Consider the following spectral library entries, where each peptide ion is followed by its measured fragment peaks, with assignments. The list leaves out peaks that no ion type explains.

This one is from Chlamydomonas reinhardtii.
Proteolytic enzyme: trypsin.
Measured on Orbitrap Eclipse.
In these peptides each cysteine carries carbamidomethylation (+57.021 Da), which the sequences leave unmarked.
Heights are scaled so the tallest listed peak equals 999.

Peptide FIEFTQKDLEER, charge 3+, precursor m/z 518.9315
175.119 = 92 = y1
215.139 = 35 = IE-28 internal
230.114 = 35 = TQ internal
231.113 = 54 = FT-18 internal
233.165 = 999 = a2
243.134 = 45 = IE internal
249.123 = 124 = FT internal
259.108 = 35 = EF-18 internal
261.160 = 253 = b2
277.118 = 37 = EF internal
304.162 = 201 = y2
390.203 = 52 = b3
433.204 = 66 = y3
509.762 = 95 = y8^2+
546.289 = 134 = y4
583.296 = 108 = y9^2+
638.812 = 99 = y10-18^2+
647.818 = 328 = y10^2+
661.315 = 204 = y5
704.359 = 37 = y11^2+
789.410 = 145 = y6
917.468 = 54 = y7
992.475 = 27 = b8-17
1018.516 = 59 = y8
How sure: 99%